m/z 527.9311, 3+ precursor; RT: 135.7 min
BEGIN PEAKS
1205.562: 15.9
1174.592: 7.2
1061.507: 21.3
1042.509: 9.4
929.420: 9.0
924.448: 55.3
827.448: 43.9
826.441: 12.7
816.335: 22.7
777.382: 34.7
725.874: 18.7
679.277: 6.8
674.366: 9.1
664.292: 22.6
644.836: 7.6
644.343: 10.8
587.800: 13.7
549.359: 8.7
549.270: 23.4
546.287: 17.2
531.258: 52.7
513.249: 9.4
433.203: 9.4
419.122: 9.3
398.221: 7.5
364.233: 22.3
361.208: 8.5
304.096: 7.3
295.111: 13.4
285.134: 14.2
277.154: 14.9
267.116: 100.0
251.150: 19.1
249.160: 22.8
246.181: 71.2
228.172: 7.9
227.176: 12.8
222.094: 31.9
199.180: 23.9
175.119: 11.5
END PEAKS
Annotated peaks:
mz,ion
246.18,y2 +VK
361.21,y3 +D
549.27,y5 +GM
664.29,y6 +D
777.38,y7 +L
924.45,y8 +F
1061.51,y9 +H
531.26,y9^2+
1174.59,y10 +L
587.80,y10^2+
644.34,y11^2+ +L
725.87,y12^2+ +Y
295.11,b2 +MY
228.17,y2-H2O
267.12,a2
199.18,LL-CO internal
227.18,LL internal
249.16,YL-CO internal
251.15,LH internal
277.15,YL internal
285.13,HF internal
304.10,DGM internal
364.23,LLH internal
398.22,LHF internal
419.12,DGMD internal
513.25,HFLD internal
Suggested sequence: MYLLHFLDGMDVK (99%)
Modifications: none; Calculated mass: 1580.7731 Da; Mass error: -1.0 ppm; Matched intensity: 74%; Cleavages seen: 10 of 12; Protein match: Uncharacterized protein aq_271 (aq_271, O66628); Location: 243-255; Order taken from the database: G9-M10, V12-K13

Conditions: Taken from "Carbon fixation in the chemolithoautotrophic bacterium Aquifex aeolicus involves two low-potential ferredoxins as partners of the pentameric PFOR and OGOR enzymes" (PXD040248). Species: Aquifex aeolicus. Sample details: strain: VF5; material: cells; medium: SME mineral medium with thiosulfate under H2/CO2; time: late exponential phase; extract: total protein extract (5% SDS), S-Trap digestion. Protease used: trypsin. Fragmentation was carried out by HCD, with Q Exactive as the instrument.